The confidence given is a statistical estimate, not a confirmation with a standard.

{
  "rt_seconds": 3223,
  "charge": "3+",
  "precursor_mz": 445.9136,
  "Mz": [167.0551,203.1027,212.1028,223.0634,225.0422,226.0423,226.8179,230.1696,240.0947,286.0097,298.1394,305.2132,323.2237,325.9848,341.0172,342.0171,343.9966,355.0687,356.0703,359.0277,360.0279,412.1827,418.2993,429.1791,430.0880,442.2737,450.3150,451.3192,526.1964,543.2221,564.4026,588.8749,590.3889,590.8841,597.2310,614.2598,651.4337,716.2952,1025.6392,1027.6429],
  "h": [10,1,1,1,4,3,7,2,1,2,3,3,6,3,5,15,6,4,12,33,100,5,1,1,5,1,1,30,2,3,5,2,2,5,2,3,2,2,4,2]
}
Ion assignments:
| m/z | ion |
|---|---|
| 212.10 | b2+ |
| 305.21 | tag ion |
| 412.18 | b4+ |
| 451.32 | y1+ |
| 526.20 | b5-NH3+ |
| 543.22 | b5+ |
| 564.40 | y2+ |
| 597.23 | b6-NH3+ |
| 614.26 | b6+ |
| 651.43 | y3+ |
Best match: NPEAMAASLK[+304.2071]
Match confidence: 99%
Modified residues: a TMTpro tag on K10; Elemental formula: C51[13C]7H99N13[15N]2O18S; Monoisotopic mass: 1334.7189 Da; Error: +0.1 ppm; Intensity explained: 19%; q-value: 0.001; Residues whose order the peaks leave open: N1-P2, E3-A4

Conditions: The peptides come from proteins digested with trypsin. Spectrometer: Orbitrap Fusion Lumos.